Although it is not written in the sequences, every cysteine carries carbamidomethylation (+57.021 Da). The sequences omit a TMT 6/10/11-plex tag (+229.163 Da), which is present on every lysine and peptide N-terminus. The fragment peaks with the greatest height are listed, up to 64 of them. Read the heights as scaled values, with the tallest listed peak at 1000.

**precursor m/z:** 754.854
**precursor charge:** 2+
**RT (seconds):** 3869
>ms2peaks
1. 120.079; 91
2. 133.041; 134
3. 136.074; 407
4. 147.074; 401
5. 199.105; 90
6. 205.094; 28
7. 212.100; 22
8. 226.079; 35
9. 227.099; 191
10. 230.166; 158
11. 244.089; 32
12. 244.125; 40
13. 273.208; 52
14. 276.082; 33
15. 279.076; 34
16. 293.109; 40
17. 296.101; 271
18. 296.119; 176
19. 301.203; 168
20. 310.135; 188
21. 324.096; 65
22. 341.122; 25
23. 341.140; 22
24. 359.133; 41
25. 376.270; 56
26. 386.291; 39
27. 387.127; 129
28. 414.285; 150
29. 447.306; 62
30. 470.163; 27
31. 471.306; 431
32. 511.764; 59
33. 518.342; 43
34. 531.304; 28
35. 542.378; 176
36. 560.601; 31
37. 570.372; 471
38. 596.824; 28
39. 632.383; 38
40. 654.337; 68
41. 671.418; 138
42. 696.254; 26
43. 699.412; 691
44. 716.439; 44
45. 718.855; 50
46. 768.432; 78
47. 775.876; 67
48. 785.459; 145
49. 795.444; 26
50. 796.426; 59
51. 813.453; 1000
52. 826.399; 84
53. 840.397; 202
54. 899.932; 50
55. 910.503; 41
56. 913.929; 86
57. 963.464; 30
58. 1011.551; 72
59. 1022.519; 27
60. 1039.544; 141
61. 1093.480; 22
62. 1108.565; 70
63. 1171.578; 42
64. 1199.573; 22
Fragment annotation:
y1 +Q	147.074
y2 +Y	310.135
y3 +C	470.163
y5 +PE	696.254
b1 +A	301.203
b2 +L	414.285
b3 +G	471.306
b4 +V	570.372
b5 +E	699.412
b6 +N	813.453
b7 +P	910.503
b8 +E	1039.544
b9 +C	1199.573
y2-NH3	293.109
b6-H2O	795.444
b6-NH3	796.426
b8-NH3	1022.519
a1	273.208
a2	386.291
a4	542.378
a5	671.418
a6	785.459
a8	1011.551
a9	1171.578
int PE-CO	199.105
int NP	212.100
int EN-H2O	226.079
int PE	227.099
int EN	244.089
int CY-CO	296.101
int CY	324.096
int ENP	341.140
int PEC	387.127
imm(C(cam))	133.041
imm(Y)	136.074
whole tag	230.166
Proposed peptides:
1. ALGVENPECYQ	0.99
Mods: only the fixed ones
Calculated monoisotopic mass: 1507.7180 Da
Share of listed intensity explained: 79%
Cleavages seen: 10 of 10
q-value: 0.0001
Protein: Major facilitator superfamily domain-containing protein 4A (Mfsd4a, Q6PDC8)
Species: Mus musculus
Precursor neutral mass: 1507.693 Da

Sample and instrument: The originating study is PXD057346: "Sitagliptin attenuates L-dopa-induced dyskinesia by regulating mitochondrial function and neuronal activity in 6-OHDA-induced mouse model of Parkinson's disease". The sample derives from Mus musculus. Conditions of this sample: run type: fraction series; material: striatum; mixed conditions: vehicle + L-dopa and sitagliptin + L-dopa; fraction: fraction 01. The digestion used trypsin. How were the spectra acquired? On Orbitrap Exploris 240, using HCD.